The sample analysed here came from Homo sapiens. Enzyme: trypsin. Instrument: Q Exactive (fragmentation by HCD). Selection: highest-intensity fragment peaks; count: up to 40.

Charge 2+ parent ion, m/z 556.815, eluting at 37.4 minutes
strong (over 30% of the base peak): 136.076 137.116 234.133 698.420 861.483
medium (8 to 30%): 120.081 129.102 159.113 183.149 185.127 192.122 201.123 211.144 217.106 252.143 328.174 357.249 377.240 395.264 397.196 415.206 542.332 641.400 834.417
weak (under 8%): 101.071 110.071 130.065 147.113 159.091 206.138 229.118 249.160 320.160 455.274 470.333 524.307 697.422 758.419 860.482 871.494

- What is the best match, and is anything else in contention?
  - DK[Label:13C(6)15N(2)]YGVFPLR[Label:13C(6)15N(4)], 99%

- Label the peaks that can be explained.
  185.127 y(1) +R[Label:13C(6)15N(4)]
395.264 y(3) +PL
542.332 y(4) +F
641.400 y(5) +V
698.420 y(6) +G
861.483 y(7) +Y
252.143 b(2) +DK[Label:13C(6)15N(2)]
415.206 b(3) +Y
234.133 b(2)-H2O
397.196 b(3)-H2O
183.149 int. PL-CO
211.144 int. PL
320.160 int. YGV
120.081 Imm-F
136.076 Imm-Y